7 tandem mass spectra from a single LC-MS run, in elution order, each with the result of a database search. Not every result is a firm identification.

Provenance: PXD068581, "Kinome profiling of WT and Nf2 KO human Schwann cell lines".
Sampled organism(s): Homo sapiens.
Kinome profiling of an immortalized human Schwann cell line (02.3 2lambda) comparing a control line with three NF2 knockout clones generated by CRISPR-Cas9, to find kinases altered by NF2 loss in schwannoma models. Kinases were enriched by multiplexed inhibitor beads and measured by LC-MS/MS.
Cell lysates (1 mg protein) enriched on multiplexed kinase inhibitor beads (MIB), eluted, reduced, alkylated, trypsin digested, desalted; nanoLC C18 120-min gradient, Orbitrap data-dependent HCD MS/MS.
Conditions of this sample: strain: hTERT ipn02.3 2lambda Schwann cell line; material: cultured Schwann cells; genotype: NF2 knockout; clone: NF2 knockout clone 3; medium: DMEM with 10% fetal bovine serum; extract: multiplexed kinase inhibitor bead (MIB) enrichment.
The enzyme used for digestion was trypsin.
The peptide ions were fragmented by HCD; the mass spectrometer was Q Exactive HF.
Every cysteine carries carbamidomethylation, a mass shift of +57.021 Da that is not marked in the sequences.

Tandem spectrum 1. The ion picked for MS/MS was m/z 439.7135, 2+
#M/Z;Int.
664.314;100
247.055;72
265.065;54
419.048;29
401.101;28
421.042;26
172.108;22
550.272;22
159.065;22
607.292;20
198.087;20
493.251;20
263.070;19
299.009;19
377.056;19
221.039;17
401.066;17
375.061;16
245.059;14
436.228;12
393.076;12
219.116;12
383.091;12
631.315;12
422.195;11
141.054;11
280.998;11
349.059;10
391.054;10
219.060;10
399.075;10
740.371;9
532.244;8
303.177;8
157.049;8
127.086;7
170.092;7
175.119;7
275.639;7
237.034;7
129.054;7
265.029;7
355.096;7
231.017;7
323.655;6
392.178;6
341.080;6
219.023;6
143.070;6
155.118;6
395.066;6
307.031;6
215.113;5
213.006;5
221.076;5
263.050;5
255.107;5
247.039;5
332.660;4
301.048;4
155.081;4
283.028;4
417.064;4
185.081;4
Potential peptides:
  DRGGFGGGR (favoured)
Neutral mass: 877.412 Da
Fragment matches: 175.119: y1 | 493.251: y5 | 550.272: y6 | 275.639: y6(2+) | 607.292: y7 | 215.113: y2-NH3 | 255.107: b2-NH3 | 185.081: b4-NH3(2+)

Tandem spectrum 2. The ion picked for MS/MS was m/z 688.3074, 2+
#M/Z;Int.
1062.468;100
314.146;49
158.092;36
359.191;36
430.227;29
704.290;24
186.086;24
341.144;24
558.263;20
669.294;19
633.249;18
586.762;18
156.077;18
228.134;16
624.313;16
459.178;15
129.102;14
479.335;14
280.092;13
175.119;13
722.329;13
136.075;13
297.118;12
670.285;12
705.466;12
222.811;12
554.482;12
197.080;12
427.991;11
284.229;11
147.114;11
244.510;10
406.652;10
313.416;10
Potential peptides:
  NAQPDQYEAPDK (secure)
Chemical formula: C58H86N16O23
Bonds covered: 6 of 11
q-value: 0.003
Neutral mass: 1374.600 Da
Residues whose order the peaks leave open: N1-A2, P4-Q6, Y7-E8, P10-D11
Fragment matches: 147.114: y1 | 359.191: y3 | 430.227: y4 | 722.329: y6 | 1062.468: y9 | 186.086: b2 | 314.146: b3 | 129.102: y1-H2O | 586.762: y10-H2O(2+) | 297.118: b3-NH3 | 158.092: a2 | 341.144: internal QPD | 633.249: internal PDQYE | 136.075: Imm-Y

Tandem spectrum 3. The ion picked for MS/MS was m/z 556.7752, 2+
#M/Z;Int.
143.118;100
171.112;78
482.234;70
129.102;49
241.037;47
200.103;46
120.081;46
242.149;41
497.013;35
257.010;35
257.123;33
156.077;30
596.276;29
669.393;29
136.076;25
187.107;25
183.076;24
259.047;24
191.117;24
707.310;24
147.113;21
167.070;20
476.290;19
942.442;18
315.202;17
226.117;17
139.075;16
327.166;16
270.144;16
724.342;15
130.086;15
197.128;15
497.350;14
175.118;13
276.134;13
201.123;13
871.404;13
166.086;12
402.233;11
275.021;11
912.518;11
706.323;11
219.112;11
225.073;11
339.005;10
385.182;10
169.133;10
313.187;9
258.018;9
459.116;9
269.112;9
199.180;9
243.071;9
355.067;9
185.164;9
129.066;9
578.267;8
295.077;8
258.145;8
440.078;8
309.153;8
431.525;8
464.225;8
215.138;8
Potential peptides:
  AVAFQNPQTH (secure)
Chemical formula: C49H73N15O15
Bonds covered: 8 of 9
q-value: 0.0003
Neutral mass: 1111.536 Da
Residues whose order the peaks leave open: A1-V2
Fragment matches: 156.077: y1 | 257.123: y2 | 385.182: y3 | 482.234: y4 | 596.276: y5 | 724.342: y6 | 871.404: y7 | 942.442: y8 | 171.112: b2 | 242.149: b3 | 464.225: y4-H2O | 578.267: y5-H2O | 706.323: y6-H2O | 707.310: y6-NH3 | 143.118: a2 | 309.153: internal PQT-H2O | 327.166: internal PQT | 120.081: Imm-F

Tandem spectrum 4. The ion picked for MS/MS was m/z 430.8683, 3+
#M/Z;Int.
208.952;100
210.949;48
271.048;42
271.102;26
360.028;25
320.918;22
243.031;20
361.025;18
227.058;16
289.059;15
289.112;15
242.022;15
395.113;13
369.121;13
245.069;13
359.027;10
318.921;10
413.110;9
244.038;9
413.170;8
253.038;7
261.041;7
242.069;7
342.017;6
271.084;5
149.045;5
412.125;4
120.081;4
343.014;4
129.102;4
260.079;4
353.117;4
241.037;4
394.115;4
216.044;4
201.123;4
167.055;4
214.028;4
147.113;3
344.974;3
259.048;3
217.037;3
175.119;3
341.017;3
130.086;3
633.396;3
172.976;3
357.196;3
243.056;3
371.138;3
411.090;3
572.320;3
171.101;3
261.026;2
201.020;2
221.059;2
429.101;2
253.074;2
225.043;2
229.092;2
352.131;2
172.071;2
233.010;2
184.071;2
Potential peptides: unidentified
Neutral mass: 1289.583 Da

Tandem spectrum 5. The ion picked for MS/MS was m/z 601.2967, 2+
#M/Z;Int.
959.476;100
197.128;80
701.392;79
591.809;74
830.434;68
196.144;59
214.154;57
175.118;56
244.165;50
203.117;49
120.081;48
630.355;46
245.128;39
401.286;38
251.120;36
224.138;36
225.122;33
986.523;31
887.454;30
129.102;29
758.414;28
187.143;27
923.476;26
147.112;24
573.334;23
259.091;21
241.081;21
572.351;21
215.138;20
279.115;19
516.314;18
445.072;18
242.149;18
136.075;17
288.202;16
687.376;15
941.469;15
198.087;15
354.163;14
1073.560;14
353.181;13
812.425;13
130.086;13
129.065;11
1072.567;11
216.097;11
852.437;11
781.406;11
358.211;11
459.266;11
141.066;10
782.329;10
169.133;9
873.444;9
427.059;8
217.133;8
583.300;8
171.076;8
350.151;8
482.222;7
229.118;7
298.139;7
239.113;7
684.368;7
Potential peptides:
  FMAAGYTAIEK (favoured)
Neutral mass: 1200.579 Da
Fragment matches: 147.112: y1 | 781.406: y7 | 852.437: y8 | 923.476: y9 | 279.115: b2 | 350.151: b3 | 129.102: y1-H2O | 130.086: y1-NH3 | 251.120: a2 | 120.081: Imm-F | 136.075: Imm-Y

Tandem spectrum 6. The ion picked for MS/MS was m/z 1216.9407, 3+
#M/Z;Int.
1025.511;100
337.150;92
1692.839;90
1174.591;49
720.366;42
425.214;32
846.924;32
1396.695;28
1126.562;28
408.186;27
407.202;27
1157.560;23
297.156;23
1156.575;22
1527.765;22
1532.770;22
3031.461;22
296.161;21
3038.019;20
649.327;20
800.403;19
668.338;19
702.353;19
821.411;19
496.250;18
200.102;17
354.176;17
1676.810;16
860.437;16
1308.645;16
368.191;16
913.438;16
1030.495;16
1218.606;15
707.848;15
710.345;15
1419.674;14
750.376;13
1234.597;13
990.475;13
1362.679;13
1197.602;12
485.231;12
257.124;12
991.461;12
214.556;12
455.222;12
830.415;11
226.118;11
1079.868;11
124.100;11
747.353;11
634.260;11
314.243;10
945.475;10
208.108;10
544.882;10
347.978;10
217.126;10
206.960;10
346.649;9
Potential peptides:
  QPQAPPTPQQTPSTQAQGLPAQAQATPQHQQQLF (probable)
Chemical formula: C158H246N48O52
Bonds covered: 12 of 33
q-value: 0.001
Neutral mass: 3647.800 Da
Residues whose order the peaks leave open: Q1-P2, P5-T7, P8-Q9, Q10-T11, P12-L19, P20-Q22, A23-Q24, P27-Q28, H29-F34
Fragment matches: 800.403: y6 | 1025.511: y8 | 1126.562: y9 | 1197.602: y10 | 1396.695: y12 | 1692.839: y15 | 846.924: y15(2+) | 226.118: b2 | 354.176: b3 | 425.214: b4 | 720.366: b7 | 945.475: b9 | 1174.591: b11 | 208.108: b2-H2O | 337.150: b3-NH3 | 407.202: b4-H2O | 408.186: b4-NH3 | 702.353: b7-H2O | 1156.575: b11-H2O | 1157.560: b11-NH3 | 1676.810: b32-H2O(2+) | 200.102: internal QA | 257.124: internal QQ | 296.161: internal PPT | 297.156: internal PQA | 368.191: internal PAQA | 455.222: internal TPQQ | 485.231: internal PSTQA | 496.250: internal PAQAQ | 649.327: internal PPTPQQ | 747.353: internal PQHQQQ

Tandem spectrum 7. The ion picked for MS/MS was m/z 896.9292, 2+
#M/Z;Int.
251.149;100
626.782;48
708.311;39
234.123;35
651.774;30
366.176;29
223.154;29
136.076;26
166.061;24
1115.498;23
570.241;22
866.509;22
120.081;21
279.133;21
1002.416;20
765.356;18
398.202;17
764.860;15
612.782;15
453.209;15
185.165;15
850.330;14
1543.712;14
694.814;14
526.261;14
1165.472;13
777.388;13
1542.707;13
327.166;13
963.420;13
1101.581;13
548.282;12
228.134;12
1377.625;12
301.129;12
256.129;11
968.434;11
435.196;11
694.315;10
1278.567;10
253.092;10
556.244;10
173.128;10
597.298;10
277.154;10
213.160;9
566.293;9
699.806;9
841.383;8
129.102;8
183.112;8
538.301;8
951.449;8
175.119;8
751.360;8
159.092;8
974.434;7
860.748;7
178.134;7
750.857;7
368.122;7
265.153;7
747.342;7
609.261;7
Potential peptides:
  LHDSISEEGFHYLVF (secure)
Chemical formula: C84H117N19O25
Bonds covered: 9 of 14
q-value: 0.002
Neutral mass: 1791.844 Da
Residues whose order the peaks leave open: L1-H2, S6-G9, V14-F15
Fragment matches: 265.153: y2 | 1542.707: y13 | 251.149: b2 | 366.176: b3 | 453.209: b4 | 566.293: b5 | 968.434: b9 | 1115.498: b10 | 626.782: b11(2+) | 708.311: b12(2+) | 764.860: b13(2+) | 435.196: b4-H2O | 548.282: b5-H2O | 223.154: a2 | 538.301: a5 | 185.165: internal LV-CO | 213.160: internal LV | 253.092: internal HD | 277.154: internal YL | 301.129: internal HY | 120.081: Imm-F | 136.076: Imm-Y | 765.356: b13(2+)+i | 1543.712: y13+i